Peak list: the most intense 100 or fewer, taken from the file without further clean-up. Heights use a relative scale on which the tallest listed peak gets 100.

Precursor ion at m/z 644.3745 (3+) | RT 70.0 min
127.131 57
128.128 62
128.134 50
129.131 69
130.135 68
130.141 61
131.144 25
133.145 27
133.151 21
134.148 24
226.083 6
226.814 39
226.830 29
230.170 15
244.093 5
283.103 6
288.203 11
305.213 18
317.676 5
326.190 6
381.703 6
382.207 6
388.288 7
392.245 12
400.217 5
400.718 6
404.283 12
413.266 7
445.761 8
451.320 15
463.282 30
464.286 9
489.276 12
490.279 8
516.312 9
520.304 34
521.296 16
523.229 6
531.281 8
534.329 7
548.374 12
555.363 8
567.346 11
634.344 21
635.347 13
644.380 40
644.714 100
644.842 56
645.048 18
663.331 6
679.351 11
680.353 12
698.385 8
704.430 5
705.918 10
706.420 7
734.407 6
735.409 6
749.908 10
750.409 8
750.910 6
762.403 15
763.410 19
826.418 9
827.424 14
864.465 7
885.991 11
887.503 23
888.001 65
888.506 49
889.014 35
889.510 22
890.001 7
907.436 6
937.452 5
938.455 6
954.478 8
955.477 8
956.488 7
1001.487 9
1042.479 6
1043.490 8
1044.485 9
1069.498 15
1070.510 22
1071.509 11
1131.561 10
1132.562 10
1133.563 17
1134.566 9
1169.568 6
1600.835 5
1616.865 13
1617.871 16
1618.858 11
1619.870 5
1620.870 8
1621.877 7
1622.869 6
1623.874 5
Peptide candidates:
- (tmtpro)-TDITELEAFRK(tmtpro) (0.90)
Calculated monoisotopic mass: 1930.1021 Da | Error: -0.2 ppm | Intensity explained: 32% | Bond coverage: 5 of 10 | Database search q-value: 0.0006 | Order taken from the database: T1-D2, I3-T4, L6-E7, A8-R10
Explained peaks:
127.131: reporter
128.128: reporter
128.134: reporter
129.131: reporter
130.135: reporter
130.141: reporter
131.144: reporter
133.145: reporter
133.151: reporter
134.148: reporter
305.213: intact tag
413.266: y4++
451.320: y1
521.296: b2
534.329: y6++
705.918: y9++
706.420: y9++ iso1
735.409: b4
864.465: b5

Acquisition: The protein sample was treated with trypsin for digestion. The mass spectrometer used for acquisition was Orbitrap Fusion Lumos.